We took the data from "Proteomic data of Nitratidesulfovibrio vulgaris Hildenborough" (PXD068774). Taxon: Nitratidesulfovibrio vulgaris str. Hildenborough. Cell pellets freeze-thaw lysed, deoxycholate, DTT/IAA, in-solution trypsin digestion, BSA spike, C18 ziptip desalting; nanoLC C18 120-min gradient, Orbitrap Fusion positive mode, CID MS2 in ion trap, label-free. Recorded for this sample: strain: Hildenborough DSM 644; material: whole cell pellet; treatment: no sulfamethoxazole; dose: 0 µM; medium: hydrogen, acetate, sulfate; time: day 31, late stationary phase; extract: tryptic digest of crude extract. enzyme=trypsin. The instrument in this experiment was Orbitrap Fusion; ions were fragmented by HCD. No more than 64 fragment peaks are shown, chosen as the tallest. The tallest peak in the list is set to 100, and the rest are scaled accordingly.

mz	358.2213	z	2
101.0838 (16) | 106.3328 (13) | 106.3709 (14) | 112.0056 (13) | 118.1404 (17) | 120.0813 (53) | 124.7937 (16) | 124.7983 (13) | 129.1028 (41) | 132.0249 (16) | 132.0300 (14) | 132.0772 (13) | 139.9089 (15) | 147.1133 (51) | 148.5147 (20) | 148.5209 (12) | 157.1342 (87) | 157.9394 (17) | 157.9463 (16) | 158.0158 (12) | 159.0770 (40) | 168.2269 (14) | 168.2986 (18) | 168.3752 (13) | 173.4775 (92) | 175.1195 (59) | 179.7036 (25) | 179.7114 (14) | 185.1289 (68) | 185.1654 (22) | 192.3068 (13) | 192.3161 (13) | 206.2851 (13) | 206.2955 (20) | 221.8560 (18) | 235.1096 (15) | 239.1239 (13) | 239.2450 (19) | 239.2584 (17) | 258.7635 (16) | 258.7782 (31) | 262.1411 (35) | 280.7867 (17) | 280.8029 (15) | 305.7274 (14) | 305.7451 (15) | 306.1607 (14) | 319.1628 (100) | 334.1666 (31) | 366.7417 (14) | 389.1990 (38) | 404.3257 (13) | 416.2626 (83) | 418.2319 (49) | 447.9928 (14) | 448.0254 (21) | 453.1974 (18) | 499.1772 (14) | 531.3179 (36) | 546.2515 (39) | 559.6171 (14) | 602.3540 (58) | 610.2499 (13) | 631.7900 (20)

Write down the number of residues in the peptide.
Length: 7 residues.

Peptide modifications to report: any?
No, none to report.

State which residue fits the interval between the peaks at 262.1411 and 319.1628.
For a gap of 57.0217, the match is glycine (G), with residue mass 57.0215.

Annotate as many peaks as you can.
y1 +K 147.1133 | y2 +D 262.1411 | y3 +G 319.1628 | y4 +V 418.2319 | y5 +L 531.3179 | y6 +A 602.3540 | b2 +IA 185.1289 | y1-H2O 129.1028 | a2 157.1342

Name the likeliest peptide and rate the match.
IALVGDK (very high, 99%)

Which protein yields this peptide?
Prephenate dehydrogenase (DVU_0464, Q72EV4), residues 3 to 9.

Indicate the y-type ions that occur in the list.
y1, y2, y3, y4, y5 and y6.

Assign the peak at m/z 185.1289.
At m/z 185.1289 the ion is b2, which denotes the first 2 residues (IA), charge 1+.